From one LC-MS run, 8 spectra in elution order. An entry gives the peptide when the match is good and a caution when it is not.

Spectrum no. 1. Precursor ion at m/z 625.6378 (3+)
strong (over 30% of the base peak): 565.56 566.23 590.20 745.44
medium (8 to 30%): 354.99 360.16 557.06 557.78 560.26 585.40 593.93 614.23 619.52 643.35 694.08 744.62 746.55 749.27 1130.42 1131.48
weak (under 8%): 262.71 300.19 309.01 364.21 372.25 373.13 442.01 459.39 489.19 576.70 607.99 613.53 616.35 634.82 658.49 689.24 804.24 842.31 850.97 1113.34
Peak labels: 360.16 (y3) | 372.25 (b2) | 489.19 (y4) | 560.26 (b4) | 566.23 (y10 2+) | 590.20 (y5) | 593.93 (b10 2+) | 619.52 (parent-H2O 3+) | 643.35 (b11 2+) | 658.49 (y12 2+) | 689.24 (y6) | 694.08 (b12 2+) | 745.44 (b6) | 746.55 (b6 isotope) | 749.27 (b13-H2O 2+) | 804.24 (y7) | 850.97 (b15 2+) | 1130.42 (y10) | 1131.48 (y10 isotope)
Rank 1: (+229.16)-AASTGQPDNDVTEGQR (confidence 99%)
Error: -2.8 ppm | Explained intensity: 67% | From protein: RNA cytosine C(5)-methyltransferase NSUN2 (NSUN2, Q08J23)

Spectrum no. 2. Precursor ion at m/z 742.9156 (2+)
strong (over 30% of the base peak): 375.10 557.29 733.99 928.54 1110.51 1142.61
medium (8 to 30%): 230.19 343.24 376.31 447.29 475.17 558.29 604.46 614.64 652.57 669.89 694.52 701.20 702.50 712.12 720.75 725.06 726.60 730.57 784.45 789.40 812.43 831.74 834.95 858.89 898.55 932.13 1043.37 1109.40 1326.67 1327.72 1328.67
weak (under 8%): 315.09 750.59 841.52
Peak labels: 315.09 (a1) | 343.24 (b1) | 375.10 (y3) | 557.29 (b3) | 558.29 (b3 isotope) | 701.20 (y6) | 733.99 (parent-H2O 2+) | 784.45 (b6) | 898.55 (b7) | 928.54 (y9) | 1043.37 (y10) | 1110.51 (b9) | 1142.61 (y11)
Rank 1: (+229.16)-IVDGGINPDSLR (confidence 99%)
Error: -2.1 ppm | Explained intensity: 56% | From protein: Fatty acid synthase (FASN, P49327)

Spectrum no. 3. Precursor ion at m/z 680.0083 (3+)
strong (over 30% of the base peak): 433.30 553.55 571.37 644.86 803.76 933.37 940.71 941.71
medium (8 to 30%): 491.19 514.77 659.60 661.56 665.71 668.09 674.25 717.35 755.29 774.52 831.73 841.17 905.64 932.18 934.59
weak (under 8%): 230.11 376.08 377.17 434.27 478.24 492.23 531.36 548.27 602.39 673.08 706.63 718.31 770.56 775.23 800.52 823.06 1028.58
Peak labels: no assignments
Rank 1: no confident match

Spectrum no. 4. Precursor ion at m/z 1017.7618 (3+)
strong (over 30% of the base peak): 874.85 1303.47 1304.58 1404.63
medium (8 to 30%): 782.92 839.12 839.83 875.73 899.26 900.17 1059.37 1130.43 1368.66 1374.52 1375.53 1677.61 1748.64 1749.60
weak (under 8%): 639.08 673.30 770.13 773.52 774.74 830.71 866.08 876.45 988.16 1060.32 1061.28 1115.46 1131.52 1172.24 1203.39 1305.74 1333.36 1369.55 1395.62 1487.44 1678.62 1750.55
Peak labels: 770.13 (b4) | 782.92 (b12 2+) | 839.83 (b13 2+) | 874.85 (b14 2+) | 899.26 (b5) | 1059.37 (y10-H2O) | 1115.46 (b7) | 1303.47 (y12) | 1304.58 (y12 isotope) | 1368.66 (b23 2+) | 1374.52 (y13) | 1375.53 (y13 isotope) | 1677.61 (b13) | 1678.62 (b13 isotope) | 1748.64 (b14) | 1749.60 (b14 isotope)
Rank 1: (+229.16)-DMYMESEGGDGYLAPEN(-17.03)GYLMEAAPE (confidence 35%)

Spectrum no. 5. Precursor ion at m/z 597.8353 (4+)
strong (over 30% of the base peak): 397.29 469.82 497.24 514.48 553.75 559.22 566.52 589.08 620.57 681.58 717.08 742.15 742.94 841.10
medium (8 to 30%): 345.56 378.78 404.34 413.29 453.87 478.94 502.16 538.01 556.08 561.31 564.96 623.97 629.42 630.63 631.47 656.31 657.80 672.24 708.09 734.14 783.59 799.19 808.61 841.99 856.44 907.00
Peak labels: 502.16 (y3) | 538.01 (y9 2+) | 559.22 (y4) | 566.52 (y10 2+) | 620.57 (b10-H2O 2+) | 629.42 (b10 2+) | 657.80 (b11 2+) | 681.58 (y12 2+) | 717.08 (y13 2+) | 734.14 (b13-H2O 2+) | 742.94 (b13 2+) | 783.59 (b14-H2O 2+) | 841.10 (b15-H2O 2+)
Rank 1: (+229.16)-IVNVTSLATEGGLVDMGGS(-18.01)K(+229.16) (confidence 35%)

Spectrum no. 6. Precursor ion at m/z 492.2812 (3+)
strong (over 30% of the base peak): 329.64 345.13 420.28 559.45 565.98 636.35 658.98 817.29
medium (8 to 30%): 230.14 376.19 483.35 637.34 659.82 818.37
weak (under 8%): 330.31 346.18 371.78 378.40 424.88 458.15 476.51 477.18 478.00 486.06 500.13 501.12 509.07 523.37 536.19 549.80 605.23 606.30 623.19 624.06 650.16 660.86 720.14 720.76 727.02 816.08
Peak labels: 345.13 (b1) | 376.19 (y1) | 420.28 (b5 2+) | 458.15 (b2) | 523.37 (y2) | 565.98 (y7 2+) | 605.23 (b3) | 606.30 (b3 isotope) | 636.35 (y3) | 637.34 (y3 isotope)
Rank 1: (+229.16)-DIFPDLFK(+229.16) with a sodium ion in place of a proton (+21.982 Da) (unlocalised) (confidence 90%)
From protein: Non-structural maintenance of chromosomes element 3 homolog (NSMCE3, Q96MG7)

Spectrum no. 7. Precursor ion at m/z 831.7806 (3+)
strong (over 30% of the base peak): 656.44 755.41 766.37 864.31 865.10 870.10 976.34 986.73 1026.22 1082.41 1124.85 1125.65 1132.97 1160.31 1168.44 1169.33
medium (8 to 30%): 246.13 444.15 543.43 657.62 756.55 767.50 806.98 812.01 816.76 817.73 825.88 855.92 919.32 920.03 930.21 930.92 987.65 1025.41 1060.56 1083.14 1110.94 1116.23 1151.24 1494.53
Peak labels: 246.13 (y2) | 444.15 (b2) | 543.43 (b3) | 656.44 (b4) | 657.62 (b4 isotope) | 755.41 (b5) | 756.55 (b5 isotope) | 766.37 (y6) | 767.50 (y6 isotope) | 825.88 (parent-H2O 3+) | 855.92 (b14-H2O 2+ or b14-NH3 2+) | 864.31 (b14 2+) | 870.10 (y15 2+) | 919.32 (y16 2+) | 930.21 (b15 2+) | 976.34 (y17 2+) | 986.73 (b16 2+) | 1025.41 (y18 2+) | 1060.56 (b17 2+) | 1082.41 (y19 2+) | 1124.85 (b18 2+) | 1151.24 (b19-H2O 2+) | 1160.31 (b19 2+)
Rank 1: (+229.16)-TIVLVPSPLGQQQDMIFEAR and a sodium ion in place of a proton (+21.982 Da), position not fixed by the fragments (confidence 40%)

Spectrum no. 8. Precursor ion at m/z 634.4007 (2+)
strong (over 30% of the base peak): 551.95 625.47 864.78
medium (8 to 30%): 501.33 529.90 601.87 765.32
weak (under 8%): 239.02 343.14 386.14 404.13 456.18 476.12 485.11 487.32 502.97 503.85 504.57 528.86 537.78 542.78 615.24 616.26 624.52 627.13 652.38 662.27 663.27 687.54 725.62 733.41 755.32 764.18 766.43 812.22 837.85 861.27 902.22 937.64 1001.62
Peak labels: 343.14 (b1) | 386.14 (y3-H2O) | 404.13 (y3) | 456.18 (b2) | 485.11 (y4-H2O) | 501.33 (b7 2+) | 551.95 (b8 2+) | 616.26 (y5) | 625.47 (parent-H2O 2+) | 652.38 (b4) | 765.32 (b5) | 766.43 (b5 isotope) | 864.78 (b6) | 1001.62 (b7)
Rank 1: (+229.16)-LLPVLVHTF (confidence 99%)
Error: -2.7 ppm | Explained intensity: 74% | From protein: Metaxin-1 (MTX1, Q13505)

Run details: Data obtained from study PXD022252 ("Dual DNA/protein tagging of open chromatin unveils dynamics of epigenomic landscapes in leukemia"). Source organism: Homo sapiens. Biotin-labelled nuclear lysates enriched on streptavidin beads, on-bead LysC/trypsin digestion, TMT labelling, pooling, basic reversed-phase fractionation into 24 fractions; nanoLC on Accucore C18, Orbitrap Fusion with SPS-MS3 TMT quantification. Conditions of this sample: material: nuclear lysate; extract: streptavidin enrichment of biotin-tagged chromatin proteins. Enzymatic digestion was performed using trypsin. Instrument: LTQ Orbitrap (fragmentation by CID). Expect fragment mass errors of up to 0.5 m/z.